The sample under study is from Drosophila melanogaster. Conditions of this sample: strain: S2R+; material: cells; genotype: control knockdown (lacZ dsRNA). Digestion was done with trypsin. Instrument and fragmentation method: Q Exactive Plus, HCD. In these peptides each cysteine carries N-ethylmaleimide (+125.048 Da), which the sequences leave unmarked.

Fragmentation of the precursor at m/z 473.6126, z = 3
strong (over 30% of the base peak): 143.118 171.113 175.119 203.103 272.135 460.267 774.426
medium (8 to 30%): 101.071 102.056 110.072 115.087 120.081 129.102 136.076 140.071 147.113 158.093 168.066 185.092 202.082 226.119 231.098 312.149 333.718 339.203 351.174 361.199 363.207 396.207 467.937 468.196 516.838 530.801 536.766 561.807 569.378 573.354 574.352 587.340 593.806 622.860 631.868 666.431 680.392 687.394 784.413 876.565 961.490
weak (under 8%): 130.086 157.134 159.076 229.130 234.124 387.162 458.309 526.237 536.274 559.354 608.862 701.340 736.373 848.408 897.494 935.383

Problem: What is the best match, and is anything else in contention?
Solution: RDDRPLPPLLAR
Chance of being right: 0.99

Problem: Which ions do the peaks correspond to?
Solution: 158.093 (y1-NH3); 175.119 (y1); 229.130 (y2-NH3); 272.135 (b2); 312.149 (b5-NH3++); 333.718 (y6++); 387.162 (b3); 467.937 (precursor-NH3+++); 516.838 (y9++); 526.237 (b4-NH3); 530.801 (b9++); 569.378 (y5); 574.352 (y10++); 587.340 (b10++); 622.860 (b11++); 631.868 (y11++); 666.431 (y6); 736.373 (b6-NH3); 876.565 (y8)
Likely co-fragmented peptide: AVSNIVWR, 2+, precursor 472.77. Ions: 171.113 (b2); 361.199 (y2); 460.267 (y3); 573.354 (y4); 687.394 (y5); 774.426 (y6)